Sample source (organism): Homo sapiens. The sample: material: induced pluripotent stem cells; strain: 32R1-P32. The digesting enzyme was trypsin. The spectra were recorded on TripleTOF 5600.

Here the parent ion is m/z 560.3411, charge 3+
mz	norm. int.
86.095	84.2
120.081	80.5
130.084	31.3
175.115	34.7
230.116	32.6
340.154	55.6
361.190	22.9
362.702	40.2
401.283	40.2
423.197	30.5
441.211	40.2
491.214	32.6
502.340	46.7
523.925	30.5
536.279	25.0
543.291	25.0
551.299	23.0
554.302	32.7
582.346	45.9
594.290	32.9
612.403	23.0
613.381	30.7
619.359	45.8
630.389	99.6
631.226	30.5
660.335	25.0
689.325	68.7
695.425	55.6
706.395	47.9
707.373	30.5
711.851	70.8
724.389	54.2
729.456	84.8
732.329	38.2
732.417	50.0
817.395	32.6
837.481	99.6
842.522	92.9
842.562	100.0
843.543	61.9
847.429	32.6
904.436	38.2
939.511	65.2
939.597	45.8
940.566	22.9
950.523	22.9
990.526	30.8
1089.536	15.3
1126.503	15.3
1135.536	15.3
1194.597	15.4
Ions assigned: {"L/I immonium": 86.10, "y1": 175.12, "y3": 401.28, "y4": 502.34, "y5": 630.39, "b7-H2O": 706.40, "b7-NH3": 707.37, "b7": 724.39, "y6": 729.46, "b8": 837.48, "y7": 842.56}
Proposed peptides:
- LGIPQNTILVQTLLR (confidence 0.90)
Modifications: none | Calculated monoisotopic mass: 1678.0141 Da | Precursor error: -7.5 ppm | Matched intensity: 32% | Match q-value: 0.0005 | Protein match: FAST kinase domain-containing protein 2, mitochondrial (FASTKD2, Q9NYY8) | Position in protein: 242-256 | Order not fixed by the main ion series: L1-T7